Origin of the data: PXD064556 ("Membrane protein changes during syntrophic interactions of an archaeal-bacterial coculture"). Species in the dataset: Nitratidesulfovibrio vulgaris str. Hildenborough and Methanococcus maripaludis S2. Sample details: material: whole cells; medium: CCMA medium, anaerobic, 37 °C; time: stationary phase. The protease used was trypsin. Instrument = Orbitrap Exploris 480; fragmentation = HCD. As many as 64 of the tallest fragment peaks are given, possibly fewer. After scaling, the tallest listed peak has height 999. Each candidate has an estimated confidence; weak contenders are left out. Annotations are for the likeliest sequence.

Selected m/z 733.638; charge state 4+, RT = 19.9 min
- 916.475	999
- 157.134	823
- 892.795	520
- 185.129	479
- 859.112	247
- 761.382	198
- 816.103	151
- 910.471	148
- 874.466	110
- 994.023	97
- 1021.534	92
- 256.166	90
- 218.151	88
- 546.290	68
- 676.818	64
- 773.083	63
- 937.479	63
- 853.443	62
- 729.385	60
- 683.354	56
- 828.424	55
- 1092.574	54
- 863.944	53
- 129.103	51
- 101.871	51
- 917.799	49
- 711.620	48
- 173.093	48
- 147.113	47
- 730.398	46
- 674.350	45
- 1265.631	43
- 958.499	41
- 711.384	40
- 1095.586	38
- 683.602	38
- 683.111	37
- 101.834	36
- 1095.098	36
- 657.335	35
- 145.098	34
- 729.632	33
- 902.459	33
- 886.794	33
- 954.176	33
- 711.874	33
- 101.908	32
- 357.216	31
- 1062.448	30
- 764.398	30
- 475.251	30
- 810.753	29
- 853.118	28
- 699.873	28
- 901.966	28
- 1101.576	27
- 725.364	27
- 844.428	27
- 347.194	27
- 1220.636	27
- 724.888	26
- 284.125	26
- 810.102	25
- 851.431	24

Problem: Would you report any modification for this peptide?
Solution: None to report.

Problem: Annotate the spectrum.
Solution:
147.113 y_1
218.151 y_2
347.194 y_3
475.251 y_4
546.290 y_5
674.350 y_6
761.382 y_7
874.466 y_8
1021.534 y_9
1092.574 y_10
1220.636 y_11
711.384 y_18 3+
1095.098 y_19 2+
730.398 y_19 3+
773.083 y_20 3+
816.103 y_21 3+
859.112 y_22 3+
892.795 y_23 3+
916.475 y_24 3+
954.176 y_25 3+
185.129 b_2
256.166 b_3
357.216 b_4
129.103 y_1-H2O
157.134 a_2
729.385 precursor-NH3 4+
145.098 int. AT-CO
173.093 int. AT
729.632 precursor-NH3 4+ iso1

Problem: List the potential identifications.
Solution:
- ALATEEQGQLRKEKEQAFLSQAQEAK (99%)

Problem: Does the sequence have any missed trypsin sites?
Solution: Missed cleavage count: 3; located after R11, K12 and K14.

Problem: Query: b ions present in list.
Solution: b2, b3 and b4.